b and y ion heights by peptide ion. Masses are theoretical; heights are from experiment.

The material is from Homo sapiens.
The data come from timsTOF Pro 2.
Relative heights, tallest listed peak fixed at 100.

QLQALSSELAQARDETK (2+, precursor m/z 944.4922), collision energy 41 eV
• 492.230:66 (y4)
• 648.331:100 (y5)
• 719.368:62 (y6)
• 857.436:32 (b8)
• 918.464:12 (y8)
• 1041.557:31 (b10)
• 1160.591:15 (y10)
• 1334.655:32 (y12)

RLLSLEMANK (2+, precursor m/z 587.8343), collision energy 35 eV
• 261.156:100 (y2)
• 332.193:69 (y3)
• 383.277:21 (b3)
• 463.233:19 (y4)
• 470.309:48 (b4)
• 583.393:49 (b5)
• 592.276:63 (y5)
• 712.435:83 (b6)
• 792.392:15 (y7)
• 843.476:25 (b7)
• 914.513:36 (b8)
• 1028.556:69 (b9)

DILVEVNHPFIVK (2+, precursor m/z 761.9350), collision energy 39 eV
• 229.118:49 (b2)
• 342.202:100 (b3)
• 359.265:38 (y3)
• 441.271:46 (b4)
• 506.334:29 (y4)
• 570.313:21 (b5)
• 603.386:28 (y5)
• 669.382:23 (b6)
• 740.445:45 (y6)
• 783.425:27 (b7)
• 854.488:28 (y7)
• 920.484:14 (b8)
• 953.557:68 (y8)
• 1082.599:42 (y9)
• 1164.605:17 (b10)
• 1181.668:15 (y10)
• 1277.689:23 (b11)
• 1294.752:26 (y11)
• 1376.757:27 (b12)

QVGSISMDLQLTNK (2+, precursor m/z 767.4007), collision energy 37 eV
• 362.203:93 (y3)
• 475.287:62 (y4)
• 485.272:100 (b5)
• 603.346:52 (y5)
• 716.430:51 (y6)
• 818.371:24 (b8)
• 831.457:19 (y7)
• 931.455:58 (b9)
• 962.498:49 (y8)
• 1049.530:21 (y9)
• 1162.614:29 (y10)
• 1249.646:42 (y11)
• 1306.667:41 (y12)

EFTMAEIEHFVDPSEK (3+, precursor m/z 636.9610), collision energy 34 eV
• 276.155:71 (y2)
• 363.187:38 (y3)
• 460.240:100 (y4)
• 479.735:56 (y8(2+))
• 544.256:79 (y9(2+))
• 575.267:41 (y5)
• 674.336:35 (y6)
• 700.838:53 (y12(2+))
• 816.882:43 (y14(2+))
• 817.364:54 (b14(2+))
• 821.404:56 (y7)
• 951.413:23 (b8)
• 1087.505:50 (y9)
• 1088.472:10 (b9)
• 1200.589:30 (y10)

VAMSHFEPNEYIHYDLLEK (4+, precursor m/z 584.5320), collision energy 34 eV
• 276.155:52 (y2)
• 389.239:21 (y3)
• 459.240:100 (y7(2+))
• 502.324:40 (y4)
• 515.782:52 (y8(2+))
• 617.350:36 (y5)
• 661.835:41 (y10(2+))
• 718.856:27 (y11(2+))
• 767.383:75 (y12(2+))
• 780.414:35 (y6)
• 802.355:26 (b7)
• 905.438:21 (y14(2+))
• 917.399:32 (b15(2+))
• 917.473:26 (y7)
• 1030.483:34 (b17(2+))
• 1118.523:28 (y18(2+))
• 1193.620:8 (y9)

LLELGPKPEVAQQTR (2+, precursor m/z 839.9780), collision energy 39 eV
• 469.302:9 (b4)
• 526.324:45 (b5)
• 603.321:49 (y5)
• 751.471:100 (b7)
• 928.485:30 (y8)
• 1056.580:33 (y9)
• 1147.672:56 (b11)
• 1153.632:44 (y10)
• 1210.654:66 (y11)

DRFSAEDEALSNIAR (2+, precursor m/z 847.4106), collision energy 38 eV
• 673.399:32 (y6)
• 706.315:71 (b6)
• 821.342:100 (b7)
• 873.479:49 (y8)
• 950.385:48 (b8)
• 988.506:65 (y9)
• 1221.538:48 (b11)

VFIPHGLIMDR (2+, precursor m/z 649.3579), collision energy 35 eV
• 247.144:41 (b2)
• 290.146:18 (y2)
• 421.186:18 (y3)
• 534.270:21 (y4)
• 594.340:22 (b5)
• 647.354:26 (y5)
• 651.361:19 (b6)
• 704.376:100 (y6)
• 764.445:18 (b7)
• 841.435:11 (y7)
• 877.529:28 (b8)
• 938.488:81 (y8)
• 1051.572:32 (y9)

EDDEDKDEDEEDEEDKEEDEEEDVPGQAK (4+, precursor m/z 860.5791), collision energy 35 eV
• 245.077:11 (b2)
• 250.645:23 (y5(2+))
• 300.179:16 (y6(2+))
• 346.208:10 (y3)
• 360.104:4 (b3)
• 403.230:13 (y4)
• 422.214:19 (y8(2+))
• 486.735:10 (y9(2+))
• 488.673:19 (b8(2+))
• 489.146:12 (b4)
• 500.283:100 (y5)
• 551.257:11 (y10(2+))
• 599.351:22 (y6)
• 604.173:14 (b5)
• 610.707:19 (b10(2+))
• 675.229:11 (b11(2+))
• 714.378:50 (y7)
• 732.268:10 (b6)
• 732.742:13 (b12(2+))
• 797.263:14 (b13(2+))
• 801.860:18 (y14(2+))
• 843.421:28 (y8)
• 847.295:4 (b7)
• 859.374:10 (y15(2+))
• 861.785:17 (b14(2+))
• 923.895:11 (y16(2+))
• 972.463:16 (y9)
• 976.338:13 (b8)
• 983.346:15 (b16(2+))
• 988.416:6 (y17(2+))
• 1045.930:13 (y18(2+))
• 1047.867:20 (b17(2+))
• 1091.365:14 (b9)
• 1101.506:6 (y10)
• 1110.451:7 (y19(2+))
• 1112.388:13 (b18(2+))
• 1169.902:21 (b19(2+))
• 1174.972:7 (y20(2+))
• 1216.533:7 (y11)
• 1220.407:7 (b10)
• 1232.486:10 (y21(2+))
• 1234.423:15 (b20(2+))
• 1298.944:18 (b21(2+))
• 1345.575:2 (y12)
• 1349.450:11 (b11)
• 1354.521:9 (y23(2+))
• 1363.466:8 (b22(2+))
• 1420.979:23 (b23(2+))
• 1464.477:8 (b12)
• 1470.513:13 (b24(2+))
• 1593.519:4 (b13)

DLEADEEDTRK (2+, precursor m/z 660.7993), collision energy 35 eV
• 229.118:100 (b2)
• 358.161:77 (b3)
• 404.262:54 (y3)
• 429.198:32 (b4)
• 519.289:88 (y4)
• 544.225:66 (b5)
• 648.331:82 (y5)
• 673.268:54 (b6)
• 892.401:22 (y7)
• 963.438:56 (y8)
• 1092.480:39 (y9)

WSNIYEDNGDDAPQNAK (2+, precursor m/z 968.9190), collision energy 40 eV
• 388.162:60 (b3)
• 501.246:95 (b4)
• 557.304:100 (y5)
• 628.341:28 (y6)
• 664.309:81 (b5)
• 743.368:87 (y7)
• 793.352:43 (b6)
• 858.395:27 (y8)
• 915.417:53 (y9)
• 1029.460:54 (y10)
• 1144.487:37 (y11)
• 1273.529:29 (y12)
• 1309.497:26 (b11)

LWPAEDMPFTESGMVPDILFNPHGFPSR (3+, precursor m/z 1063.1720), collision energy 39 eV
• 350.680:58 (y6(2+))
• 397.223:61 (b3)
• 563.294:100 (y5)
• 597.303:57 (b5)
• 748.886:57 (y13(2+))
• 843.371:44 (b7)
• 1058.517:49 (y9)
• 1173.073:50 (y21(2+))
• 1360.628:9 (y24(2+))
• 1444.673:65 (y26(2+))
• 1496.765:40 (y13)

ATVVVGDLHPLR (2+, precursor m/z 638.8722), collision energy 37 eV
• 272.160:27 (b3)
• 371.229:100 (b4)
• 385.256:25 (y3)
• 522.315:22 (y4)
• 527.319:44 (b6)
• 635.399:68 (y5)
• 750.426:38 (y6)
• 807.447:41 (y7)
• 906.516:39 (y8)
• 1005.584:65 (y9)
• 1104.652:23 (y10)